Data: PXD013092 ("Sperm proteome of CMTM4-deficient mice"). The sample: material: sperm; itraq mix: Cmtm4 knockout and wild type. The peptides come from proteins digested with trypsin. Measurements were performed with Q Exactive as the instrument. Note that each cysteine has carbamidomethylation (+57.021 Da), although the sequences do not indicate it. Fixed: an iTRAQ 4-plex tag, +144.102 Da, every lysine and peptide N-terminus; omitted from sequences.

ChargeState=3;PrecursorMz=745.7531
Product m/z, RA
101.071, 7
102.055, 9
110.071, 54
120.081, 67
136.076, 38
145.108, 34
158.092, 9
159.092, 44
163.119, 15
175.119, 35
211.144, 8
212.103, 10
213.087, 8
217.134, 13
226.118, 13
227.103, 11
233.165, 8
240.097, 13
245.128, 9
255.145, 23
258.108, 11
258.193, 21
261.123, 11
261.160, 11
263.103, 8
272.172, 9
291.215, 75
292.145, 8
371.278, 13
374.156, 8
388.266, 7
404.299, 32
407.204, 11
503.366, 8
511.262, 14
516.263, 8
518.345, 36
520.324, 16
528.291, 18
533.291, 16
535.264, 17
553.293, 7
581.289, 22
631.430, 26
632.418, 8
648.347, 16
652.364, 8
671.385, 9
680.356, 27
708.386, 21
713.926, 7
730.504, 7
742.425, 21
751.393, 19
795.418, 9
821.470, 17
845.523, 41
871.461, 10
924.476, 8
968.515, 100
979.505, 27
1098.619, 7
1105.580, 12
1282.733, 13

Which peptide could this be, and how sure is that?
1. LIFIVDVWHPELTPQQR, 0.99

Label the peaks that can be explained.
- y1, 175.12
- y4, 528.29
- y6, 742.43
- y7, 871.46
- y8, 968.52
- y9, 1105.58
- y9²⁺, 553.29
- b1, 258.19
- b2, 371.28
- b3, 518.35
- b4, 631.43
- b5, 730.50
- b6, 845.52
- y1-NH3, 158.09
- y4-NH3, 511.26
- y15-NH3²⁺, 924.48
- int(PQ), 226.12
- int(PE), 227.10
- int(IF-CO), 233.17
- int(IF), 261.16
- Q immonium, 101.07
- E immonium, 102.06
- H immonium, 110.07
- F immonium, 120.08
- W immonium, 159.09
- whole tag, 145.11

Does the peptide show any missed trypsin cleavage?
Missed sites: 0.

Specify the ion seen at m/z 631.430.
That's b4 at m/z 631.430, in other words the first 4 residues (LIFI), charge 1+.

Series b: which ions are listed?
b1, b2, b3, b4, b5 and b6.

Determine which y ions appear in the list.
y1, y4, y6, y7, y8 and y9.